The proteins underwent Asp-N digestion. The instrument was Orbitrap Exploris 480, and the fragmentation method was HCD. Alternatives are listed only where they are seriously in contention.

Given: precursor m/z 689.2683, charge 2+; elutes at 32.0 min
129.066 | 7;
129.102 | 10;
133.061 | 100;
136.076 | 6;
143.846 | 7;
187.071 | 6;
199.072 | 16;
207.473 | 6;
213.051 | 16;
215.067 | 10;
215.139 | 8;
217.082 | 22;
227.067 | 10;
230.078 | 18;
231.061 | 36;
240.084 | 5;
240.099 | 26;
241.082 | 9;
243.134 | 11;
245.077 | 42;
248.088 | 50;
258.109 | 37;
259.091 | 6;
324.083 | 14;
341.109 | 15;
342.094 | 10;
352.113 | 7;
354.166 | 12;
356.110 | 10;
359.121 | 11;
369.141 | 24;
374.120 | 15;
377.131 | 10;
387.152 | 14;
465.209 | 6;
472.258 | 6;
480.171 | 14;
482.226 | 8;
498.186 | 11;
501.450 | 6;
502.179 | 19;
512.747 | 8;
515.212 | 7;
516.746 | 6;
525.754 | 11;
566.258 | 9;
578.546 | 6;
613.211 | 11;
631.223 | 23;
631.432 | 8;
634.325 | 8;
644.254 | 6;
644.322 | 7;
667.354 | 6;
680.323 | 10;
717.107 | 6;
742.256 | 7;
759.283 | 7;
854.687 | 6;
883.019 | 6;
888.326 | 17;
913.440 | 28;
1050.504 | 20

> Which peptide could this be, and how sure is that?
DEEQEQEIEDN
Certainty: 99%
Also possible: -

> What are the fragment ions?
- 133.06: y1
- 215.14: int. EI-CO
- 217.08: a2
- 227.07: b2-H2O
- 230.08: y2-H2O
- 231.06: y2-NH3
- 240.10: int. EQ-H2O
- 241.08: int. EE-H2O
- 243.13: int. EI
- 245.08: b2
- 248.09: y2
- 258.11: int. EQ
- 259.09: int. EE
- 356.11: b3-H2O
- 359.12: y3-H2O
- 369.14: int. EEQ-H2O
- 374.12: b3
- 377.13: y3
- 387.15: int. EEQ
- 502.18: b4
- 515.21: int. EQEQ
- 613.21: b5-H2O
- 631.22: b5
- 742.26: b6-NH3
- 759.28: b6
- 888.33: b7

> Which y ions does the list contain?
y1, y2 and y3.